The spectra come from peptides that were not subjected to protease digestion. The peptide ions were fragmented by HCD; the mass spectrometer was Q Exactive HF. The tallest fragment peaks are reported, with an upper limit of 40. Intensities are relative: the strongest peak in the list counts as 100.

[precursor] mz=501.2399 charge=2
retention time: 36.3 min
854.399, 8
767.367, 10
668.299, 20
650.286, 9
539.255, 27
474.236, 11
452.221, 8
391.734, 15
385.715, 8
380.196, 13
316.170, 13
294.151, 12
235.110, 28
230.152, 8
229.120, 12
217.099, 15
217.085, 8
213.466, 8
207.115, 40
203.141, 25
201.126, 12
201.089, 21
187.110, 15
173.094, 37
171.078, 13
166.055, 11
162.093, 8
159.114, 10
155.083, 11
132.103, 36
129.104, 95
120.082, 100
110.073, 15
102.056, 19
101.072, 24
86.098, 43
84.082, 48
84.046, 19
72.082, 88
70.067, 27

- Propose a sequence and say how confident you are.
  * FSVESGTKM(ox): 99%

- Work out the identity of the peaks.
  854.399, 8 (y8)
767.367, 10 (y7)
668.299, 20 (y6)
650.286, 9 (y6-H2O)
539.255, 27 (y5)
474.236, 11 (?)
452.221, 8 (y4)
391.734, 15 (?)
385.715, 8 (?)
380.196, 13 (?)
316.170, 13 (b3-H2O)
294.151, 12 (y2)
235.110, 28 (b2)
230.152, 8 (y2-CH4SO)
229.120, 12 (int. VE)
217.099, 15 (b2-H2O)
217.085, 8 (int. ES)
213.466, 8 (?)
207.115, 40 (a2)
203.141, 25 (?)
201.126, 12 (int. VE-CO)
201.089, 21 (?)
187.110, 15 (int. SV)
173.094, 37 (?)
171.078, 13 (?)
166.055, 11 (y1)
162.093, 8 (?)
159.114, 10 (int. SV-CO)
155.083, 11 (?)
132.103, 36 (?)
129.104, 95 (?)
120.082, 100 (imm(F))
110.073, 15 (?)
102.056, 19 (imm(E))
101.072, 24 (?)
86.098, 43 (?)
84.082, 48 (imm(K-NH3))
84.046, 19 (imm(E-H2O))
72.082, 88 (imm(V))
70.067, 27 (?)

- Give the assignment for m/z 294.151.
  m/z 294.151 = y2; the last 2 residues (KM), charge 1+.

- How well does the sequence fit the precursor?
  Theory gives m/z 501.2341; the error is then +11.7 ppm.